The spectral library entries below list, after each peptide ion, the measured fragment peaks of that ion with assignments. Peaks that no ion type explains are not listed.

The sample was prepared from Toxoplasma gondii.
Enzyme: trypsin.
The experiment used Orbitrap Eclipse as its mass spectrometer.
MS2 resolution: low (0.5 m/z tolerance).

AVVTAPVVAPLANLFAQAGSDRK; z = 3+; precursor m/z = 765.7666
1) (143.13 24) "a2"
2) (171.10 36) "b2"
3) (242.21 7) "a3"
4) (270.19 12) "b3"
5) (303.30 8) "y2"
6) (353.26 24) "b4-H2O"
7) (371.29 13) "b4"
8) (424.30 22) "b5-H2O"
9) (442.32 10) "b5"
10) (511.35 7) "a6"
11) (562.32 9) "y5"
12) (619.01 13) "y18³⁺"
13) (633.45 10) "y6"
14) (744.66 57) "y14²⁺"
15) (761.46 7) "y7"
16) (829.78 32) "y16²⁺"
17) (832.53 7) "y8"
18) (927.88 100) "y18²⁺"
19) (963.39 13) "y19²⁺"
20) (979.63 16) "y9"
21) (980.64 8) "y9 M+1"
22) (1013.95 10) "y20²⁺"
23) (1092.62 8) "y10"
24) (1206.75 11) "y11"
25) (1277.75 7) "y12"
26) (1487.95 55) "y14"
27) (1488.89 48) "y14 M+1"
28) (1558.96 17) "y15"
29) (1560.01 14) "y15 M+1"
Estimated confidence: 99%

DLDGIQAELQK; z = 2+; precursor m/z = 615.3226
1) (86.06 36) "immonium L/I"
2) (129.13 15) "y1-H2O"
3) (147.16 19) "y1"
4) (201.11 100) "a2"
5) (211.09 12) "b2-H2O"
6) (229.16 32) "b2"
7) (258.18 13) "y2-NH3"
8) (275.13 10) "y2"
9) (383.15 8) "b4-H2O"
10) (388.30 11) "y3"
11) (401.21 20) "b4"
12) (499.28 8) "y4-H2O"
13) (517.42 9) "y4"
14) (588.40 28) "y5"
15) (698.48 13) "y6-H2O"
16) (699.46 24) "y6-NH3"
17) (700.61 10) "y6-NH3 M+1"
18) (716.47 43) "y6"
19) (717.49 10) "y6 M+1"
20) (886.58 17) "y8"
21) (887.48 9) "y8 M+1"
22) (1001.68 36) "y9"
23) (1002.70 22) "y9 M+1"
Estimated confidence: 99%

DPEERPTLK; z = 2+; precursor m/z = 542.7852
1) (86.06 8) "immonium L/I"
2) (129.11 14) "y1-H2O"
3) (147.14 14) "y1"
4) (185.11 8) "a2"
5) (213.07 4) "b2"
6) (342.18 6) "b3"
7) (458.38 4) "y4"
8) (476.56 9) "y8-H2O²⁺"
9) (485.56 100) "y8²⁺"
10) (627.47 3) "b5"
11) (743.55 9) "y6"
12) (744.54 5) "y6 M+1"
13) (872.60 8) "y7"
14) (938.57 4) "b8"
Estimated confidence: 98%

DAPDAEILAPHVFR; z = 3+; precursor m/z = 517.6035
1) (120.12 3) "immonium F"
2) (159.11 6) "a2"
3) (175.09 5) "y1"
4) (187.08 3) "b2"
5) (200.13 100) "b4²⁺"
6) (284.20 3) "b3"
7) (322.28 3) "y2"
8) (413.21 2) "b8²⁺"
9) (421.36 3) "y3"
10) (455.89 10) "y12³⁺"
11) (655.42 7) "y5"
12) (726.52 3) "y6"
13) (839.58 4) "y7"
14) (840.56 2) "y7 M+1"
Estimated confidence: 99%